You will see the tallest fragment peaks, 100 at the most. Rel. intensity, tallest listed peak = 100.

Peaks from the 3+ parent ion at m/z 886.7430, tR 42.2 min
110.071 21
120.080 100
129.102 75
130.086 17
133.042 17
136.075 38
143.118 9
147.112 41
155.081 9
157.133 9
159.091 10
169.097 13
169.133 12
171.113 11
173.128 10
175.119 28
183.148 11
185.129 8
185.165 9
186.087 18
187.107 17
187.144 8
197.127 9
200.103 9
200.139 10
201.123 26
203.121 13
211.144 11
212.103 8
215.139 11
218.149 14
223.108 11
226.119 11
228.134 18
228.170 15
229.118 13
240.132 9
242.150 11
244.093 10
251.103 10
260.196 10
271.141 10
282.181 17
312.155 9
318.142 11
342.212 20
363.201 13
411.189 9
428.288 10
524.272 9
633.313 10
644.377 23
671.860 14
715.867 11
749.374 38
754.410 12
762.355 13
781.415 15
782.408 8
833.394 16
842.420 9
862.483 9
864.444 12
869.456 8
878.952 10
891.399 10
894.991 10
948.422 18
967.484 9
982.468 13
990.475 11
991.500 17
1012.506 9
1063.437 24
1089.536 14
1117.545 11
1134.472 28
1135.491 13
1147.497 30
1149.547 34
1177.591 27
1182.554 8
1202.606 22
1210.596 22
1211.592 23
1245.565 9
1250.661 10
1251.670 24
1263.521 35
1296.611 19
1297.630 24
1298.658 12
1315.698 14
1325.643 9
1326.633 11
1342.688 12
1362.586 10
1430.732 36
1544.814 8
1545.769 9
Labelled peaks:
147.112: y1 +K
260.196: y2 +I
633.313: y5 +DEE
762.355: y6 +E
833.394: y7 +A
948.422: y8 +D
1063.437: y9 +D
1134.472: y10 +A
1263.521: y11 +E
1362.586: y12 +V
363.201: b3 +KYA
644.377: b6 +PAI
1149.547: b10
1296.611: b11 +F
1135.491: b20^2
129.102: y1-18
130.086: y1-17
240.132: internal APA
282.181: internal PAI
120.080: immonium F
136.075: immonium Y
Call: KYAPAIFQDDFVEADDAEDEEIK [firm]
Elemental formula: C118H172N26O44
Theoretical neutral mass: 2657.2021 Da
Explained intensity: 35%

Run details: Experimental condition: organism: human gut metagenome; material: feces (ex vivo cultured gut microbiota). Cleaved with trypsin. Fragmentation by HCD; spectra measured on Orbitrap Exploris 480.